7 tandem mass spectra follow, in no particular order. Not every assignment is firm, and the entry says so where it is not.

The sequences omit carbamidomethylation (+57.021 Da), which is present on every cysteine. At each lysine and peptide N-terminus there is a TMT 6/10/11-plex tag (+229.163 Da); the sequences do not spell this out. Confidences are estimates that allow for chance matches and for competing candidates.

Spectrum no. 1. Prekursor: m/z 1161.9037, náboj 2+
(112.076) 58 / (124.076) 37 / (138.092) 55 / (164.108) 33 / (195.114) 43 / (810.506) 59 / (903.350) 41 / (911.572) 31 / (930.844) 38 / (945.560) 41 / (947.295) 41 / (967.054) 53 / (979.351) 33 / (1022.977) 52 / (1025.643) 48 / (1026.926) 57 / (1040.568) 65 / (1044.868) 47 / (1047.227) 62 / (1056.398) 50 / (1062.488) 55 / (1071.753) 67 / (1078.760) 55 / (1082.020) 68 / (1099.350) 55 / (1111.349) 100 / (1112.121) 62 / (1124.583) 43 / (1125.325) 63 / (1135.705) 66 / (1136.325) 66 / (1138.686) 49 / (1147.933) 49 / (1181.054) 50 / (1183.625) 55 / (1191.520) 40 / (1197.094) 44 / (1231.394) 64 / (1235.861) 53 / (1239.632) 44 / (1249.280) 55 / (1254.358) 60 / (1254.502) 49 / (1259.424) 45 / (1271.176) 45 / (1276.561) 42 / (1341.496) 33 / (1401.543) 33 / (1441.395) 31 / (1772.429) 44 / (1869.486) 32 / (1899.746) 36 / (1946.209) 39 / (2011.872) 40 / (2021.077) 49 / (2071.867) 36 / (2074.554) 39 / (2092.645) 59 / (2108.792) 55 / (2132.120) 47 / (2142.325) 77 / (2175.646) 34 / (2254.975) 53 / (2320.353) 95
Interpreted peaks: nothing assigned
Possible peptides: unknown

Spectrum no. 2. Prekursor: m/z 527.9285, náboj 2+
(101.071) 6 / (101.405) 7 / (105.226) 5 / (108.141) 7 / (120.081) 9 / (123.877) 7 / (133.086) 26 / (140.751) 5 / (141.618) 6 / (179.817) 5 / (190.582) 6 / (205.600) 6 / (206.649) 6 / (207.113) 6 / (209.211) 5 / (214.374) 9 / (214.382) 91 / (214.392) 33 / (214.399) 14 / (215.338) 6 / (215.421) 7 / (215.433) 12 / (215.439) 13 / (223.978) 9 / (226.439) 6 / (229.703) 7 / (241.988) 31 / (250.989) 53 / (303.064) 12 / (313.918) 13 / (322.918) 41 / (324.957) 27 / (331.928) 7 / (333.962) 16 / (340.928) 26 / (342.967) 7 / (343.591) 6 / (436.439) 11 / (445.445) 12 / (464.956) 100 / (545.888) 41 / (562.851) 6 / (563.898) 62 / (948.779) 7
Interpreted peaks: nothing assigned
Possible peptides: no peptide assigned

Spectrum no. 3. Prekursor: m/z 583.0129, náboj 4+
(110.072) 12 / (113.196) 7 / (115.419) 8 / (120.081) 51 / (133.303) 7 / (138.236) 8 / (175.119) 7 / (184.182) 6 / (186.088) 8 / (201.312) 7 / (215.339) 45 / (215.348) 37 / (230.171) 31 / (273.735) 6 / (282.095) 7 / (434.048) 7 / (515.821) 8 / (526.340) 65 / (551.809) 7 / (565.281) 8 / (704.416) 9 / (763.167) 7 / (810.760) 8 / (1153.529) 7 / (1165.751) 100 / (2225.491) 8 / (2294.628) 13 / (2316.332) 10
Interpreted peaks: nothing assigned
Possible peptides: unknown

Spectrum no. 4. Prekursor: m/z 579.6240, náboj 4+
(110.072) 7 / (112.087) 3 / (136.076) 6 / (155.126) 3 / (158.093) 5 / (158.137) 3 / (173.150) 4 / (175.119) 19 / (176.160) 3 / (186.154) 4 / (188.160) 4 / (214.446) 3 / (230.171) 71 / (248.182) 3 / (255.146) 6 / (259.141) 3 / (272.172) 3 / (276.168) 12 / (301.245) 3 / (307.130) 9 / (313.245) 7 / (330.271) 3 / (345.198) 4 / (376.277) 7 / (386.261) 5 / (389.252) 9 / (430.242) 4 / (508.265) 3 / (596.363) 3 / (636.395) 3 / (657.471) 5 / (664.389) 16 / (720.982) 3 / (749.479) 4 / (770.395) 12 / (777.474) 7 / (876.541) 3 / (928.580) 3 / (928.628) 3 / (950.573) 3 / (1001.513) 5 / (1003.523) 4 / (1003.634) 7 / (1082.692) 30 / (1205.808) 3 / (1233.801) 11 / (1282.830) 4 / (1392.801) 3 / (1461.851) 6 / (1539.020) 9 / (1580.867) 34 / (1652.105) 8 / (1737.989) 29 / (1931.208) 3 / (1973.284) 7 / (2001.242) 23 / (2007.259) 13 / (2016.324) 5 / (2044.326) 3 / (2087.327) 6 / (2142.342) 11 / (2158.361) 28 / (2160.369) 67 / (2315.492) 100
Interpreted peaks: nothing assigned
Possible peptides: none found

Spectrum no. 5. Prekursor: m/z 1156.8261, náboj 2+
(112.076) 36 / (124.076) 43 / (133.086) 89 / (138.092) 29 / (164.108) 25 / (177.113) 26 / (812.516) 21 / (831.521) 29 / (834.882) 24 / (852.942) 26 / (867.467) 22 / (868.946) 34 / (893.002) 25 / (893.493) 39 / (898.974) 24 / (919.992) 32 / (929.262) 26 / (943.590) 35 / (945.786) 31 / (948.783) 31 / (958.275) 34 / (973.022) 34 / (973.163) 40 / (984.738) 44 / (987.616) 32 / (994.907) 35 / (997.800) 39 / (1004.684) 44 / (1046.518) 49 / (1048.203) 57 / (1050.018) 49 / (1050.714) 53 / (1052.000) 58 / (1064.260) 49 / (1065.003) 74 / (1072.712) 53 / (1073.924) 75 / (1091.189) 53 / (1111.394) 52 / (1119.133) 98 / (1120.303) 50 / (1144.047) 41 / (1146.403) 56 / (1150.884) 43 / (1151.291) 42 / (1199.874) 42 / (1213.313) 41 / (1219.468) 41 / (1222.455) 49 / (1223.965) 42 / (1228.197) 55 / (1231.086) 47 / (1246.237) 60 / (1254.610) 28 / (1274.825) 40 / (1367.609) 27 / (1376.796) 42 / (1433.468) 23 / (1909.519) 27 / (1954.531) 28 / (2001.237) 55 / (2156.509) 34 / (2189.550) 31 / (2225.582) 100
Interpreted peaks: nothing assigned
Possible peptides: unassigned

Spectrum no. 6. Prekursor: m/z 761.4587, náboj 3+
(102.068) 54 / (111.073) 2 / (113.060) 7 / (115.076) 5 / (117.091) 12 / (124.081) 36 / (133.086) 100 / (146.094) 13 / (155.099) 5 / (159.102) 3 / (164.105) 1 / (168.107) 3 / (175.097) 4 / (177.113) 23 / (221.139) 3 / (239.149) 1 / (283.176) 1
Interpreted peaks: nothing assigned
Possible peptides: unassigned

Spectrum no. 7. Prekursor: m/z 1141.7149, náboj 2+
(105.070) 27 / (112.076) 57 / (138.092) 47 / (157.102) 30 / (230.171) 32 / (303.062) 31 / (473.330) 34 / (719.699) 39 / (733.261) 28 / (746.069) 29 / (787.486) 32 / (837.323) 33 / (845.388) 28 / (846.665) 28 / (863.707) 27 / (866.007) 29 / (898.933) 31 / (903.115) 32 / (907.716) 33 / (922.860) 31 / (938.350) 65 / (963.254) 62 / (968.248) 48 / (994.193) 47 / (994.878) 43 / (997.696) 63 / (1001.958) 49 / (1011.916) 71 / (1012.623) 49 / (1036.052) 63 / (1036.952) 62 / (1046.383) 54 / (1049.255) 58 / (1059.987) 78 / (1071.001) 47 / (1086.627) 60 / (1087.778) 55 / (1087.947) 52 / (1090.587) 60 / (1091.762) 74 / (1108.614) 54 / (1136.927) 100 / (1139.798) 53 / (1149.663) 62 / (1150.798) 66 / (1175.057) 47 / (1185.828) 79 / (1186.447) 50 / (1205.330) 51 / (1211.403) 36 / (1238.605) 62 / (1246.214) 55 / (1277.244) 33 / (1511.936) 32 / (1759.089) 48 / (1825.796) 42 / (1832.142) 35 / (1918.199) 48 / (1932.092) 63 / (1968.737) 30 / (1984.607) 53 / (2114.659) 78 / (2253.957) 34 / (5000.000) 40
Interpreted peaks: nothing assigned
Possible peptides: no reliable match

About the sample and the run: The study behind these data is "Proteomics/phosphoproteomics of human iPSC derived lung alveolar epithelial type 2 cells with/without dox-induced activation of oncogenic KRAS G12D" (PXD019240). In terms of species, the sample is from Homo sapiens. Digestion enzyme: trypsin. The spectra were recorded on Q Exactive HF-X. The peak lists were processed by MaxQuant, which moves fragments of known charge to their 1+ m/z.